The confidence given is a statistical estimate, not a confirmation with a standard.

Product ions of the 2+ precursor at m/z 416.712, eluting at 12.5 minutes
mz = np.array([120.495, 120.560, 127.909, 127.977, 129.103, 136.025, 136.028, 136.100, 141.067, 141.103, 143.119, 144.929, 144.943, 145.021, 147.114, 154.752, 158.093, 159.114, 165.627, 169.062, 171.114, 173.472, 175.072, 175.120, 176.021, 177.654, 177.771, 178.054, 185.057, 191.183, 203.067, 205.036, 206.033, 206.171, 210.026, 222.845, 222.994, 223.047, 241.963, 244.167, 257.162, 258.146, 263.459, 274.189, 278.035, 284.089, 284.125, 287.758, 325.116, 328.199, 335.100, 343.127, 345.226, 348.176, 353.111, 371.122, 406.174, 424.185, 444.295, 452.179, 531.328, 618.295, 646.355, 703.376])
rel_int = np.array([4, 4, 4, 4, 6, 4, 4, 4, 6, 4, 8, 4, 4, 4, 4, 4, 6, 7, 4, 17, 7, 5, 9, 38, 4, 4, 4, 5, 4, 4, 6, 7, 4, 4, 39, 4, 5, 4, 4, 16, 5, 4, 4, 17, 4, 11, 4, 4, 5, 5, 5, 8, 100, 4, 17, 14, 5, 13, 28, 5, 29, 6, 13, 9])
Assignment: EGDSVAVR, 99%
Formula: C33H57N11O14
Monoisotopic mass: 831.4086 Da
Intensity explained: 55%
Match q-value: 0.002
Taxon: Kuenenia stuttgartiensis
Precursor neutral mass: 831.409 Da
Order not fixed by the main ion series: none
Interpreted peaks: 143.119: internal VA-CO, 158.093: y1-NH3+, 169.062: b2-H2O+, 171.114: internal VA, 175.072: internal DS-CO, 175.120: y1+, 185.057: internal DS-H2O, 203.067: internal DS, 257.162: y2-NH3+, 258.146: internal SVA, 274.189: y2+, 284.089: b3-H2O+, 328.199: y3-NH3+, 345.226: y3+, 371.122: b4-H2O+, 444.295: y4+, 531.328: y5+, 646.355: y6+, 703.376: y7+

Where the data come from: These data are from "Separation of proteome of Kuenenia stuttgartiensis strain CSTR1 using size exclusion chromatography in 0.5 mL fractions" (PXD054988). Sample organism: Candidatus Kuenenia stuttgartensis. Recorded for this sample: run type: fraction series; strain: CSTR1; material: cell extract; extract: size exclusion fraction F3 (0.5 mL); fraction: F3. The digest was prepared with trypsin. Fragmentation was carried out by HCD, with Orbitrap Fusion as the instrument.